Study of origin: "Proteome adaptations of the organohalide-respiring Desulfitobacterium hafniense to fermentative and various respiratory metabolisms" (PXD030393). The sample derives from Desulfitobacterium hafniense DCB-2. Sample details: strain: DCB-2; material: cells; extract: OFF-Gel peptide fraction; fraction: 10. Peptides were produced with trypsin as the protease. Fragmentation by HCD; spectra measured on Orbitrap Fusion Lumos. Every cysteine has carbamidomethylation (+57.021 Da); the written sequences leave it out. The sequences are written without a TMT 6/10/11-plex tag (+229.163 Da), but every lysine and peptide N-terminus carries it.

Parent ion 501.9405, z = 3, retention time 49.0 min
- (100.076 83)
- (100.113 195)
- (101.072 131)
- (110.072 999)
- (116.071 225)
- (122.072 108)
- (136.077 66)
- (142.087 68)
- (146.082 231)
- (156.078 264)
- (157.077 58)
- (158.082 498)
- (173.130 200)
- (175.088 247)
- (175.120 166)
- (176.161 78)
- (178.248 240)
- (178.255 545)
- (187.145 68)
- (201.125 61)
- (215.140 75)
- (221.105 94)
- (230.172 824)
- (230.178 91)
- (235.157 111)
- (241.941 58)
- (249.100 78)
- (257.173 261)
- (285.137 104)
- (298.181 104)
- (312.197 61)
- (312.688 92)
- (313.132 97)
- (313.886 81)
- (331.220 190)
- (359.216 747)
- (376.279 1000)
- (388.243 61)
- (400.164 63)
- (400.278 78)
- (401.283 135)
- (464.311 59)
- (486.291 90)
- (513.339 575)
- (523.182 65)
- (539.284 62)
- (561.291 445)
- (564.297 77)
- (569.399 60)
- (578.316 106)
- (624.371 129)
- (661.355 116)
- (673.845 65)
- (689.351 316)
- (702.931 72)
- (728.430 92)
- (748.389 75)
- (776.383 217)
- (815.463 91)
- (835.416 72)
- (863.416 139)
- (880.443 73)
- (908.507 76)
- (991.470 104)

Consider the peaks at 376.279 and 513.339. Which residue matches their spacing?
The distance between the peaks is 137.060, which fits the residue mass of histidine (H), 137.059.

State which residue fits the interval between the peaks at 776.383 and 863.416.
That is a gap of 87.033, so it matches serine (S) (residue mass 87.032).

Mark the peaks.
376.279 y1 | 513.339 y2 | 257.173 y2^2 | 728.430 y4 | 815.463 y5 | 359.216 b1 | 561.291 b2 | 689.351 b3 | 776.383 b4 | 863.416 b5 | 991.470 b6 | 624.371 y3-NH3 | 312.688 y3-NH3^2 | 564.297 y7-H2O^2 | 331.220 a1 | 661.355 a3 | 748.389 a4 | 835.416 a5 | 101.072 imm Q | 110.072 imm H | 230.172 cleaved tag

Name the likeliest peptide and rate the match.
EW[Oxidation]QSSQHK
Confidence: 90%

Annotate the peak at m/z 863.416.
m/z 863.416 is due to b5, that is, the first 5 residues (EWQSS), charge 1+.

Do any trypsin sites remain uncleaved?
Missed sites: 0.

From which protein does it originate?
DUF4367 domain-containing protein (Dhaf_3810, B8FRR6), residues 89 to 96.

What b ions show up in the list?
b1, b2, b3, b4, b5 and b6.